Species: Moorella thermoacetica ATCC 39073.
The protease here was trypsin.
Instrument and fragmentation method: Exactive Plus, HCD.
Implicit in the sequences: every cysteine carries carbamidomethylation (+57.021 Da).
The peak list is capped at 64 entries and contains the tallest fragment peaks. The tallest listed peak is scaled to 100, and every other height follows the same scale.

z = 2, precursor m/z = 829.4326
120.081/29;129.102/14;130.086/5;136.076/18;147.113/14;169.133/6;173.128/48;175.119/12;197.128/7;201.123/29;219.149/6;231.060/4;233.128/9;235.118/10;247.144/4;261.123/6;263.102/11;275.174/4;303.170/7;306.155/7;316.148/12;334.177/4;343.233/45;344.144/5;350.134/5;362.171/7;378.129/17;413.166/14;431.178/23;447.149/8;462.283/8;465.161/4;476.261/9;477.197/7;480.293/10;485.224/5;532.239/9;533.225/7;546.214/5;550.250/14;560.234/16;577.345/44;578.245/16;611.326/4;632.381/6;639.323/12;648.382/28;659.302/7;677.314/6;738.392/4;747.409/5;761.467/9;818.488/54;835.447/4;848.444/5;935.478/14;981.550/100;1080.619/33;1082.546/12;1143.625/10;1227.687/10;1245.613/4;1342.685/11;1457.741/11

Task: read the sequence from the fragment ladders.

Precursor m/z 829.4326 at 2+ works out to 1656.851 Da neutral mass.

y series | from C-terminus | start H2O + H+ (19.018):
y1 147.113: +128.095 = K
y3 343.233: +196.120 = a gap that may be P + V (this step gives no order)
y4 480.293: +137.060 = H
y5 577.345: +97.052 = P
y6 648.382: +71.037 = A
y7 761.467: +113.085 = L/I
y8 818.488: +57.021 = G
y9 981.550: +163.062 = Y
y10 1080.619: +99.069 = V
y11 1227.687: +147.068 = F
y13 1457.741: +230.054 = perhaps D + D
The last y ion falls 200.12 short of MH+, which corresponds to a gap that may be L/I + S, or T + V (this step gives no order)

b-ion series, N-terminus onward, starting at 1.007 (a proton):
b2 201.123: +200.116 = a gap that may be L/I + S, or T + V (this step gives no order)
b3 316.148: +115.025 = D
b4 431.178: +115.030 = D
b5 578.245: +147.067 = F
b6 677.314: +99.069 = V

What the steps support is [200.116 Da]DDFVYGLAPH[196.120 Da]K; they leave the rest open. L stands for leucine or isoleucine, which have the same mass.

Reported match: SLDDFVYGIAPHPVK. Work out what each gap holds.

200.116 = SL (calculated 200.116)
196.120 = PV (calculated 196.121)
The whole peptide comes to 1656.851 Da, against 1656.851 measured.

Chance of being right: 99%
Assignments: 120.08 imm(F) | 129.10 y1-H2O | 130.09 y1-NH3 | 136.08 imm(Y) | 147.11 y1 | 169.13 internal PV-CO | 173.13 a2 | 197.13 internal PV | 201.12 b2 | 219.15 internal FV-CO | 231.06 internal DD | 235.12 internal PH | 247.14 internal FV | 263.10 internal DF | 306.16 internal APH | 316.15 b3 | 334.18 internal YGI | 343.23 y3 | 344.14 internal LDD | 362.17 internal DFV | 378.13 internal DDF | 413.17 b4-H2O | 431.18 b4 | 462.28 y4-H2O | 477.20 internal DDFV | 480.29 y4 | 550.25 a5 | 560.23 b5-H2O | 577.35 y5 | 578.25 b5 | 648.38 y6 | 659.30 b6-H2O | 677.31 b6 | 761.47 y7 | 818.49 y8 | 981.55 y9 | 1080.62 y10 | 1227.69 y11 | 1457.74 y13